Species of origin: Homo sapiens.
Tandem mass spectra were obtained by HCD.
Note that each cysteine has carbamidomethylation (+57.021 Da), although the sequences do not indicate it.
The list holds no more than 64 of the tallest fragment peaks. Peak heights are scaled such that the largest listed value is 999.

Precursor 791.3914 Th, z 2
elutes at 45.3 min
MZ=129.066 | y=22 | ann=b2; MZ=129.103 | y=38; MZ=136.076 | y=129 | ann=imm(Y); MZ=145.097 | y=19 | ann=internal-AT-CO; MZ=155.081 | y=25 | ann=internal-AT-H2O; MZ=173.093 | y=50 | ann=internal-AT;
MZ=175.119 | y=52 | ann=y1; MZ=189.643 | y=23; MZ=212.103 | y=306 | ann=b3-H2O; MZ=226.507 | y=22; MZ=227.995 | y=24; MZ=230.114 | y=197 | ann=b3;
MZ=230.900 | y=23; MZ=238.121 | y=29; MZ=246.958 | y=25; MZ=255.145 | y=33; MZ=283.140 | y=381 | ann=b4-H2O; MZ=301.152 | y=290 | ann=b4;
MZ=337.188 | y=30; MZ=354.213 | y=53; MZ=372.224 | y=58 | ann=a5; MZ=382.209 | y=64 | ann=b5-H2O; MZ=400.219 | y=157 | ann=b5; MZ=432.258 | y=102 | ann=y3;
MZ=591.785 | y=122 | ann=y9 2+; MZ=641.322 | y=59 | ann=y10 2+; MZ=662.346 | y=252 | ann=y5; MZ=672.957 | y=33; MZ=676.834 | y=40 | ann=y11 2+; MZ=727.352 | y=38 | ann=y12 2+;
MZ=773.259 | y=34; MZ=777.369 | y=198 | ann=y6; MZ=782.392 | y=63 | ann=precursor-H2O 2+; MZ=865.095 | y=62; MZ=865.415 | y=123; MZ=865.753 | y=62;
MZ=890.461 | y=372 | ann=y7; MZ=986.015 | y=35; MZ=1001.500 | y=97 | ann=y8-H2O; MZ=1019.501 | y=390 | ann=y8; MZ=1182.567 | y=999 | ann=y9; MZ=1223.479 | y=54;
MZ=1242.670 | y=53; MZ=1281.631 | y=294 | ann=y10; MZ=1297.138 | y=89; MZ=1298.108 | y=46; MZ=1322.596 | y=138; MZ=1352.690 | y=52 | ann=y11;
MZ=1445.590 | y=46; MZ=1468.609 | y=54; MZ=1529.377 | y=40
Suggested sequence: GATAVYELDTEKER [firm]
PTMs: none
Calculated mass: 1580.7682 Da
Mass error: +0.0 ppm
Backbone bonds with an ion: 10 of 13
Source protein: E3 ubiquitin-protein ligase RNF113A (RNF113A, O15541)
Residues: 115-128
Taxon: Homo sapiens
Residues whose order the peaks leave open: G1-A2, T10-E11, K12-E13